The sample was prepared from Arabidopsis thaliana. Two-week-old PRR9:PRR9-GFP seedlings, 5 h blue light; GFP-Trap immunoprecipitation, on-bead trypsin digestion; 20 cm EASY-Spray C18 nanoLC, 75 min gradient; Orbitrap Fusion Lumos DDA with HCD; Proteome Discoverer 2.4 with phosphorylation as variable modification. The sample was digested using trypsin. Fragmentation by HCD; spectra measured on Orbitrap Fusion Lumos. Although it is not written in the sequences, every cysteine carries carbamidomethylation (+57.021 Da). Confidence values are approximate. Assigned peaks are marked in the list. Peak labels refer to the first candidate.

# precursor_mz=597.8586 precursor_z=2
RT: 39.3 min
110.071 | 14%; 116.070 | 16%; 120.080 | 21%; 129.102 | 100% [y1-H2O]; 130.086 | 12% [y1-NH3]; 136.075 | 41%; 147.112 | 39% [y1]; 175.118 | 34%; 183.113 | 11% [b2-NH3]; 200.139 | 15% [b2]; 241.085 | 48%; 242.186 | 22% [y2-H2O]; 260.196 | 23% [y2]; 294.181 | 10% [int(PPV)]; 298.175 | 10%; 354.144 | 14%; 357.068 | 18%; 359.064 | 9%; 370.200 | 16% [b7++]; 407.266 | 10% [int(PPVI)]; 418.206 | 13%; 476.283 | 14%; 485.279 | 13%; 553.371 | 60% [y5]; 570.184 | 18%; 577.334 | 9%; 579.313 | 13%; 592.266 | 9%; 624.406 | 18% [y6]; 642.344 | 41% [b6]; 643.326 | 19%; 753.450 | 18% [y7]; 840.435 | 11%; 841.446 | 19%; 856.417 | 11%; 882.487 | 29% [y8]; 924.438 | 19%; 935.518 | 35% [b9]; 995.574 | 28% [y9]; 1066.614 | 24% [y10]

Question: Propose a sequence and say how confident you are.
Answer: KAIEEAPPVIK (confidence 0.99)